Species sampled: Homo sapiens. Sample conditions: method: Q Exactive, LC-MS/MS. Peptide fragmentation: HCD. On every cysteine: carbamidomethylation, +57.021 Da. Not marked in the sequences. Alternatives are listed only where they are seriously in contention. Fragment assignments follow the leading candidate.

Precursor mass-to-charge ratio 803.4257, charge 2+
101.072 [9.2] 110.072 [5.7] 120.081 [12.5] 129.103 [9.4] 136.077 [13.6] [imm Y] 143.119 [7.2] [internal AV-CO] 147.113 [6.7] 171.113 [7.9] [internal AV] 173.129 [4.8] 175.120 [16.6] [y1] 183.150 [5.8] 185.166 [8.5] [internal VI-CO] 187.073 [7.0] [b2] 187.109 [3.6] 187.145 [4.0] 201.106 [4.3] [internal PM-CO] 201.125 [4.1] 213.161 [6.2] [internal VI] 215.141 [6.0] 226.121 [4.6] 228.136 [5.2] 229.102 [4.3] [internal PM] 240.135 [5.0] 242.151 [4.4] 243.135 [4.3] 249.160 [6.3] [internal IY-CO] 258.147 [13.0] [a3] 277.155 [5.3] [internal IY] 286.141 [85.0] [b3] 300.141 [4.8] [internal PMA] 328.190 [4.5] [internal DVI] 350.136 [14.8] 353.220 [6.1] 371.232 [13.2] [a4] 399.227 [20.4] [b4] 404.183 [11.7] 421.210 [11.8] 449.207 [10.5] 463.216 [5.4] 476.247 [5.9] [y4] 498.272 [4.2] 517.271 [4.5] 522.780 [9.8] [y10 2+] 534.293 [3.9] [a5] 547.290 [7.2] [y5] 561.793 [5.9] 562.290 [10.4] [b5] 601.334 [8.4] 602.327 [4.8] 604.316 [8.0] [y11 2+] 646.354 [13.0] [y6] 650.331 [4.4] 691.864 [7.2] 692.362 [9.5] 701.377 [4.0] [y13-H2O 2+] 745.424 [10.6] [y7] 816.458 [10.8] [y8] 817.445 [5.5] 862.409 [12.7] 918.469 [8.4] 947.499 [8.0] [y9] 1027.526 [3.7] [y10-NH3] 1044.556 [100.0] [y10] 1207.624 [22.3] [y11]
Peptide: ADVIYPMAVVATAER, probability 99%
Intensity explained: 66%
Taxon: Homo sapiens
Precursor neutral mass: 1604.837 Da
Residues the ladder does not order: A1-D2, T12-E14